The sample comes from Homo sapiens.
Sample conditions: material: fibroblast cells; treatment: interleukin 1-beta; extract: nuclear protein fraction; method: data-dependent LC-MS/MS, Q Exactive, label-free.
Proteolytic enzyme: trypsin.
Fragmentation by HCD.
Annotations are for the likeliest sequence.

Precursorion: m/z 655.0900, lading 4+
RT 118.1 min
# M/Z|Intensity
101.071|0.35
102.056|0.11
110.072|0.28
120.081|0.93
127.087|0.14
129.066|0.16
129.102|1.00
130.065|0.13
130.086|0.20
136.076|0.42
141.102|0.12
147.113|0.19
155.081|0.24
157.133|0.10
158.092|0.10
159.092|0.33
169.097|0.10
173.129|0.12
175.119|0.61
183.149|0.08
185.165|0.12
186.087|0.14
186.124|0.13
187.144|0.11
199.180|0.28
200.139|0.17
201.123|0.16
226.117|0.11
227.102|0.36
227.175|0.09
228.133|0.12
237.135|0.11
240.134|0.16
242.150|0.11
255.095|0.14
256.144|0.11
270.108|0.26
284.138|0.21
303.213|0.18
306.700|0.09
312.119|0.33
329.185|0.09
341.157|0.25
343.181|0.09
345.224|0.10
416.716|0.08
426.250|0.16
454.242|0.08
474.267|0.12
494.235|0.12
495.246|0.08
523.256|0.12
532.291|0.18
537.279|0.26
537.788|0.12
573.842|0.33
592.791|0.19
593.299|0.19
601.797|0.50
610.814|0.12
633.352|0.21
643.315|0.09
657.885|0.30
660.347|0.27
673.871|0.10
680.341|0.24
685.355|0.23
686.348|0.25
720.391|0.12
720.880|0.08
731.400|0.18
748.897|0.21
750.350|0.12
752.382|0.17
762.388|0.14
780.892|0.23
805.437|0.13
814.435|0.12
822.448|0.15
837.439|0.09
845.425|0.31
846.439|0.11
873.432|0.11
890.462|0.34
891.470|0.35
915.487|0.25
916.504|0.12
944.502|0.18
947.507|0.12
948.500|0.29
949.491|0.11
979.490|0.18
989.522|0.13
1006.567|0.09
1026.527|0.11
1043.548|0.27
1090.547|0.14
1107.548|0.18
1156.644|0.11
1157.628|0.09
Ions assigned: 120.081 [b2-H2O 2+] | 175.119 [y1] | 101.071 [imm(Q)] | 159.092 [imm(W)] | 845.425 [b8] | 1043.548 [y18 2+] | 660.347 [b6] | 686.348 [y6-CH4SO] | 915.487 [y8-CH4SO] | 780.892 [y13 2+] | 748.897 [y13-CH4SO 2+] | 1107.548 [y9] | 532.291 [b5] | 979.490 [y8] | 944.502 [b9] | 752.382 [y12 2+] | 240.134 [b2-NH3] | 805.437 [y14-CH4SO 2+] | 720.391 [y12-CH4SO 2+] | 750.350 [y6] | 610.814 [y10 2+] | 916.504 [a9] | 474.267 [y4] | 102.056 [imm(E)] | 345.224 [y3] | 158.092 [y1-NH3] | 643.315 [b6-NH3] | 837.439 [y14 2+] | 454.242 [internal IGPW]
First choice: KQFGAQANVIGPWIQTKM[Oxidation]EEIGR, fairly confident, 90%
PTMs: oxidation on M18; Theoretical neutral mass: 2616.3482 Da; Intensity explained: 33%; Cleavages seen: 13 of 22; From protein: Alpha-actinin-1 (ACTN1, P12814); Taxon: Homo sapiens; Observed mass: 2616.331 Da; Residues whose order the peaks leave open: K1-A5, A7-N8, P12-W13, T16-K17, M18-E19, I21-G22